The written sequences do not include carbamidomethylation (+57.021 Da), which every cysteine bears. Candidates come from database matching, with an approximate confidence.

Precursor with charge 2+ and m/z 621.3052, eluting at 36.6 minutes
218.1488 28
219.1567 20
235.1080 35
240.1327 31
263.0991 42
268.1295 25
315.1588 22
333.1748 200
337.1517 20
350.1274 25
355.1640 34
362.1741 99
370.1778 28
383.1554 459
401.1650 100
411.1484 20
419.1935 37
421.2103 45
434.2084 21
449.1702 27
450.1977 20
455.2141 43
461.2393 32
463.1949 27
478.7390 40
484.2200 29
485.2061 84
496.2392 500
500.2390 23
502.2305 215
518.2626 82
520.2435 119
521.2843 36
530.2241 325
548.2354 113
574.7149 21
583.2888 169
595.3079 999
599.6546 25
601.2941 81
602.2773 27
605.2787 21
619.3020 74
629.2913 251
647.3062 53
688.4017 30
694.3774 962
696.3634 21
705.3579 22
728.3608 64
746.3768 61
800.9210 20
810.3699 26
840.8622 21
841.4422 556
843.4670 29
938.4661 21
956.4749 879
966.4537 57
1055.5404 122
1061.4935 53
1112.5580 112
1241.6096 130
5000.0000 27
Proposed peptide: EGVDFVVYDAK [0.99]
Modified residues: none | Precursor error: -1.4 ppm | Share of listed intensity explained: 78% | Bond coverage: 9 of 10 | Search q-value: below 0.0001 | Protein: Methyl-accepting chemotaxis protein (CCNA_00543, A0A0H3C4X3) | Position in protein: 52-62 | Species: Caulobacter vibrioides | Order taken from the database: A10-K11
Annotated peaks: 595.3079: y5, 694.3774: y6, 956.4749: y8, 841.4422: y7, 496.2392: y4, 383.1554: b4-H2O, 530.2241: b5-H2O, 629.2913: b6-H2O, 333.1748: y3, 1241.6096: parent, 1055.5404: y9, 520.2435: a5, 548.2354: b5, 1112.5580: y10, 401.1650: b4, 728.3608: b7-H2O, 746.3768: b7, 647.3062: b6, 478.7390: y8++, 419.1935: int. GVDF, 461.2393: int. VDFV, 218.1488: y2, 268.1295: b3-H2O, 938.4661: y8-H2O

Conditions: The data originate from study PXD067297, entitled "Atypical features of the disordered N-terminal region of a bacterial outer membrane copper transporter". The origin of the sample is Caulobacter vibrioides NA1000. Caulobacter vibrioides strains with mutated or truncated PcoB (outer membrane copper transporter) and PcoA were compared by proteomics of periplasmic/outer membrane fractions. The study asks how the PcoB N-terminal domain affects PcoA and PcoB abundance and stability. The sample: strain: NA1000; medium: PYE. Protein digestion was performed with trypsin. Acquisition was done on timsTOF Pro.